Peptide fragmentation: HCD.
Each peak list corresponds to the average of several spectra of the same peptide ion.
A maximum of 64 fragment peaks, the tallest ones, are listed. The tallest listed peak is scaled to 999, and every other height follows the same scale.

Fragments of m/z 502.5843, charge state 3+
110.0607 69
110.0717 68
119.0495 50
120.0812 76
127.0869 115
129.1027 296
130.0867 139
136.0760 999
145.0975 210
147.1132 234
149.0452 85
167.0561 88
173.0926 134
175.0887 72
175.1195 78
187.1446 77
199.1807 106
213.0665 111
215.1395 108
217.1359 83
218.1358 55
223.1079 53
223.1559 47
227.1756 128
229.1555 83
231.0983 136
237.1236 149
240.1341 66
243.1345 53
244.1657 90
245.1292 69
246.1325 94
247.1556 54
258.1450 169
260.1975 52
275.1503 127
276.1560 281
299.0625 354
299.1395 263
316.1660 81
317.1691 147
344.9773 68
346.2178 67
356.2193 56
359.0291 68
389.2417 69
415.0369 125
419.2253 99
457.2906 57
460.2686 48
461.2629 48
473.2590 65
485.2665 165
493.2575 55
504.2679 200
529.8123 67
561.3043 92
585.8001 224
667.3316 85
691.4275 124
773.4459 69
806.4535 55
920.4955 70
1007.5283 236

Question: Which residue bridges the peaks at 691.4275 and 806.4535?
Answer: The difference is 115.0260, which corresponds to aspartate (D), residue mass 115.0269.

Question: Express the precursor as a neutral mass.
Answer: 1504.731 Da, obtained as 3 × (m/z − 1.00728).

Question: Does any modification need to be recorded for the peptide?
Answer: No modification to report.

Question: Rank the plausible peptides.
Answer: ATYYSNDFRAGLK
Chance of being right: 99%

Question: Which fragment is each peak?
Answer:
* 147.1132 = y(1)
* 260.1975 = y(2)
* 691.4275 = y(6)
* 346.2178 = y(6)^2+
* 806.4535 = y(7)
* 920.4955 = y(8)
* 1007.5283 = y(9)
* 504.2679 = y(9)^2+
* 585.8001 = y(10)^2+
* 667.3316 = y(11)^2+
* 173.0926 = b(2)
* 129.1027 = y(1)-18
* 130.0867 = y(1)-17
* 145.0975 = a(2)
* 120.0812 = imm(F)
* 136.0760 = imm(Y)

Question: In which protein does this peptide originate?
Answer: Elongation factor P (efp, P0A6N4), residues 2 to 14.